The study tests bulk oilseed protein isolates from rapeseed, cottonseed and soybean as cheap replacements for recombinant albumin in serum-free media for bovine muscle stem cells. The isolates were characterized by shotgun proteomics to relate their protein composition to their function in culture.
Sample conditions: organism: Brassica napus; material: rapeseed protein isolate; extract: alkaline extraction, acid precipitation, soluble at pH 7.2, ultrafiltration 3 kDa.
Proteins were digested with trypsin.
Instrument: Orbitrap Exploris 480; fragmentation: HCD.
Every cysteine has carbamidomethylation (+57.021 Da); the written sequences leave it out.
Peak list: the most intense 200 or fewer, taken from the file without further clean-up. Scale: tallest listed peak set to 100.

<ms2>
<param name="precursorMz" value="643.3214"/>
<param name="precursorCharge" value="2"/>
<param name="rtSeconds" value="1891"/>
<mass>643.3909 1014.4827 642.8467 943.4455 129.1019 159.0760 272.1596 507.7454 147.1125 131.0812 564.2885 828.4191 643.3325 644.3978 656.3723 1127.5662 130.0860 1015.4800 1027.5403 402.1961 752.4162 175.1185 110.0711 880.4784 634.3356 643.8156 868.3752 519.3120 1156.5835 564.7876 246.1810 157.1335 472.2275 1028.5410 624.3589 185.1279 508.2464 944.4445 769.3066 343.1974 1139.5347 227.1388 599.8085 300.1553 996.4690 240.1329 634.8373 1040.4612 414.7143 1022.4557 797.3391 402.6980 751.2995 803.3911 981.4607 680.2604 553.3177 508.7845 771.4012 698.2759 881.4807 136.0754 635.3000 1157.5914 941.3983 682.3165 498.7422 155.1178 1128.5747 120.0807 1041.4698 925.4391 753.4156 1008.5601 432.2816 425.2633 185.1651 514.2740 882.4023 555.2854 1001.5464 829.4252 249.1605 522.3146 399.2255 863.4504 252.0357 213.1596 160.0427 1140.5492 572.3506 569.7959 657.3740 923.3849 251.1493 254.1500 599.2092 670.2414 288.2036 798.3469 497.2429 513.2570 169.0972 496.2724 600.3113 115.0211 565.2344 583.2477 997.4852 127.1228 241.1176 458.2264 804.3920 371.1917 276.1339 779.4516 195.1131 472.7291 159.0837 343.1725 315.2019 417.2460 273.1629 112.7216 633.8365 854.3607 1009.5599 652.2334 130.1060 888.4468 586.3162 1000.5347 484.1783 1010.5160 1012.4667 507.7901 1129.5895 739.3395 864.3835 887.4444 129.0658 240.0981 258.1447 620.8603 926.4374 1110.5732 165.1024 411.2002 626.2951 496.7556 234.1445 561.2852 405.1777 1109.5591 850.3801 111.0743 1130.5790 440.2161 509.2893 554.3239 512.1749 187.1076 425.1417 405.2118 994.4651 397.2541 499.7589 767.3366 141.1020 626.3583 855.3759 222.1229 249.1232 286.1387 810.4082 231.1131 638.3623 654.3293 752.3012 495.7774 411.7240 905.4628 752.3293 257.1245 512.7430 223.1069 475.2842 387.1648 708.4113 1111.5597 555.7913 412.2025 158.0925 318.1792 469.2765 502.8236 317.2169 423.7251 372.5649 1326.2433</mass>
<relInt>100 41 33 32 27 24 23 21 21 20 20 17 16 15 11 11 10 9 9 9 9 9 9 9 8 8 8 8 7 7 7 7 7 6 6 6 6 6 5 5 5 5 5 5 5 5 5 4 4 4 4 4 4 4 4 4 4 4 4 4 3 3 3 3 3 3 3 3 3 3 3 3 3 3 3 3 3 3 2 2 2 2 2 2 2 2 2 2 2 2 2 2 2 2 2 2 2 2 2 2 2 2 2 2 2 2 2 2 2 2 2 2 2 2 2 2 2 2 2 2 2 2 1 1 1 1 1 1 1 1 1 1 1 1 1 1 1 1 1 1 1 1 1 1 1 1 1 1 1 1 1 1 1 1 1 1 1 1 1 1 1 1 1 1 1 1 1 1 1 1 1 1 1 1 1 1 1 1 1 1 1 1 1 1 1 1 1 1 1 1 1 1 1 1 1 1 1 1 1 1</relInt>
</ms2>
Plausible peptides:
- SALADGDHSSVVK [99%]
Mass error: -2.1 ppm | Intensity explained: 48% | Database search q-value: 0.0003 | Measured neutral mass: 1284.628 Da
Fragment matches: y1 at 147.1125 | y2 at 246.1810 | y4 at 432.2816 | y5 at 519.3120 | y6 at 656.3723 | y7 at 771.4012 | y8 at 828.4191 | y8++ at 414.7143 | y9 at 943.4455 | y9++ at 472.2275 | y10 at 1014.4827 | y10++ at 507.7454 | y11 at 1127.5662 | y11++ at 564.2885 | y12++ at 599.8085 | b2 at 159.0760 | b3 at 272.1596 | b4 at 343.1974 | b5 at 458.2264 | b8 at 767.3366 | b9 at 854.3607 | b10 at 941.3983 | b11 at 1040.4612 | b12 at 1139.5347 | y1-H2O at 129.1019 | y1-NH3 at 130.0860 | y6-H2O at 638.3623 | y8-H2O at 810.4082 | y9-H2O at 925.4391 | y10-H2O at 996.4690 | y10-H2O++ at 498.7422 | y11-H2O at 1109.5591 | y11-H2O++ at 555.2854 | b3-H2O at 254.1500 | b5-H2O at 440.2161 | b10-H2O at 923.3849 | b11-H2O at 1022.4557 | a2 at 131.0812 | a4 at 315.2019 | a8 at 739.3395 | a11 at 1012.4667 | int(AL-CO) at 157.1335 | int(SV-H2O) at 169.0972 | int(AL) at 185.1279 | int(SV) at 187.1076 | int(LAD) at 300.1553 | int(ALAD) at 371.1917 | int(HSSV) at 411.2002 | int(DGDH) at 425.1417 | Imm-H at 110.0711 | Imm-H isotope at 111.0743 | y1-H2O isotope at 130.1060 | b3 isotope at 273.1629 | y9++ isotope at 472.7291 | y10++ isotope at 508.2464 | y11-H2O++ isotope at 555.7913 | y11++ isotope at 564.7876 | y12++ isotope at 600.3113 | y6 isotope at 657.3740 | y8 isotope at 829.4252 | y9-H2O isotope at 926.4374 | y9 isotope at 944.4445 | y10 isotope at 1015.4800 | b11 isotope at 1041.4698 | y11 isotope at 1128.5747
Likely also present: KEFQQAQHLR, 2+, precursor 642.84. Ions: y1 at 175.1185 | b2 at 258.1447 | y2 at 288.2036 | b3 at 405.2118 | y3 at 425.2633 | y4 at 553.3177 | y5 at 624.3589 | y6 at 752.4162 | y7 at 880.4784 | b8 at 997.4852 | y8 at 1027.5403 | b9 at 1110.5732 | y9 at 1156.5835